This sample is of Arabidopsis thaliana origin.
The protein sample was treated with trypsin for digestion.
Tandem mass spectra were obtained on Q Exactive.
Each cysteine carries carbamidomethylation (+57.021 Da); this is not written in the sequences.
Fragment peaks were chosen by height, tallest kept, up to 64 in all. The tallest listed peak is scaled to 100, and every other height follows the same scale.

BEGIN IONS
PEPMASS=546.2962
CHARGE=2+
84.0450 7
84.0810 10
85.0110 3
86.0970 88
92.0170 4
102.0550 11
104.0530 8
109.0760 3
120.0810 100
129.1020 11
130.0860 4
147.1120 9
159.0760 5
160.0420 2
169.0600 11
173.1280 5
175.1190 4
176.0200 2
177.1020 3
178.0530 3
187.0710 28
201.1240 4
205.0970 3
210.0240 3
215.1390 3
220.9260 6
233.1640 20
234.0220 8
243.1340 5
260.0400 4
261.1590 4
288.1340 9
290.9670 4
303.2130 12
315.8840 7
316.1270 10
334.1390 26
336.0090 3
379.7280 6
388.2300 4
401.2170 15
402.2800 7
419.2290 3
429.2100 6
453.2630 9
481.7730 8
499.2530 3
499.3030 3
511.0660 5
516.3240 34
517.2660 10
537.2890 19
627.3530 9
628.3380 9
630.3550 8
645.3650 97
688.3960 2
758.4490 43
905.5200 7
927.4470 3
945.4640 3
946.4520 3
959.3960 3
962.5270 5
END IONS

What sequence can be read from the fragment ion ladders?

The neutral mass of the precursor (m/z 546.2962, 2+) is 1090.578 Da.

y ions read from the C-terminal end; the starting point is water plus a proton (19.018):
y1 147.1120: +128.0942 = K
y2 303.2130: +156.1010 = R
y3 402.2800: +99.0670 = V
y4 516.3240: +114.0440 = N
y5 645.3650: +129.0410 = E
y6 758.4490: +113.0840 = L/I
y7 905.5200: +147.0710 = F
Last y ion to MH+: 186.07 = a gap, perhaps W, or A + D, or E + G

b ladder, starting at 1.007 for a proton, read from the N-terminus:
b? 187.0710: +186.0637 = a gap, perhaps W, or A + D, or E + G
b? 334.1390: +147.0680 = F

Partial sequence: [186.0637]FLENVRK. Leu and Ile weigh the same, so both are written L.

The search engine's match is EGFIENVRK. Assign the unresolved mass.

The gap of 186.0637 is EG, calculated 186.064.
The peptide's calculated mass is 1090.577 Da.

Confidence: firm, 99%
Fragment matches: y1 +K 147.1120; y2 +R 303.2130; y3 +V 402.2800; y4 +N 516.3240; y5 +E 645.3650; y6 +I 758.4490; y6²⁺ 379.7280; y7 +F 905.5200; y7²⁺ 453.2630; y8²⁺ +G 481.7730; b2 +EG 187.0710; b3 +F 334.1390; y1-H2O 129.1020; y1-NH3 130.0860; y5-H2O 627.3530; y5-NH3 628.3380; b2-H2O 169.0600; b3-H2O 316.1270; b4-H2O 429.2100; a1 102.0550; a2 159.0760; precursor-H2O²⁺ 537.2890; internal-GF-CO 177.1020; internal-GF 205.0970; internal-IE-CO 215.1390; internal-FI-CO 233.1640; internal-IE 243.1340; internal-FI 261.1590; imm. E-H2O 84.0450; imm. K-NH3 84.0810; imm. L/I 86.0970; imm. F 120.0810